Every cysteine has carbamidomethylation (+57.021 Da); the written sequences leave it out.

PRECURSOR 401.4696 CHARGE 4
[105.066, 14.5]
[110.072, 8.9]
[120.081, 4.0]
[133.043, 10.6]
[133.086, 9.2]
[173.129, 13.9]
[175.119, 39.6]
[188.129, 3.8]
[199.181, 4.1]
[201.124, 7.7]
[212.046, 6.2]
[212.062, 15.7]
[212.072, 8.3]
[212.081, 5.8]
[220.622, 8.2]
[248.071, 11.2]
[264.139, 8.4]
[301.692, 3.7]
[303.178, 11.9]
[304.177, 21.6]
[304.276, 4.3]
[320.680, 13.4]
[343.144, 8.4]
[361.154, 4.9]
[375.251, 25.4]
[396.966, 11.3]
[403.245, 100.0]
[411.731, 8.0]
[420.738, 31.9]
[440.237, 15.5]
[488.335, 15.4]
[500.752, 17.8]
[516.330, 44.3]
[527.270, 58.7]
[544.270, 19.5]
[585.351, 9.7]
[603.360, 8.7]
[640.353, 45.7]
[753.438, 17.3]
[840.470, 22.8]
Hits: {"RFVLSCSLLSHQR": "almost certain, 99%"}
Monoisotopic mass: 1601.8460 Da; Error: +2.0 ppm; Cleavages seen: 11 of 12; Neutral mass: 1601.849 Da
Peak labels:
| m/z | ion |
|---|---|
| 110.072 | imm H |
| 120.081 | imm F |
| 133.043 | imm C(cam) |
| 173.129 | LS-CO internal |
| 175.119 | y1+ |
| 201.124 | LS internal |
| 220.622 | y3++ |
| 248.071 | SC internal |
| 264.139 | y4++ |
| 303.178 | y2+ |
| 304.177 | b2+ |
| 320.680 | y5++ |
| 343.144 | LSC-H2O internal |
| 361.154 | LSC internal |
| 375.251 | a3+ |
| 396.966 | precursor-H2O++++ |
| 403.245 | b3+ |
| 411.731 | y7-H2O++ |
| 420.738 | y7++ |
| 440.237 | y3+ |
| 488.335 | a4+ |
| 500.752 | y8++ |
| 516.330 | b4+ |
| 527.270 | y4+ |
| 544.270 | y9++ |
| 585.351 | b5-H2O+ |
| 603.360 | b5+ |
| 640.353 | y5+ |
| 753.438 | y6+ |
| 840.470 | y7+ |

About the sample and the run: The sample was sourced from Homo sapiens. Sample conditions: strain: U2OS; material: cells; method: Q Exactive HF; fraction: F6. Enzymatic digestion was performed using trypsin. Peptides were fragmented with HCD.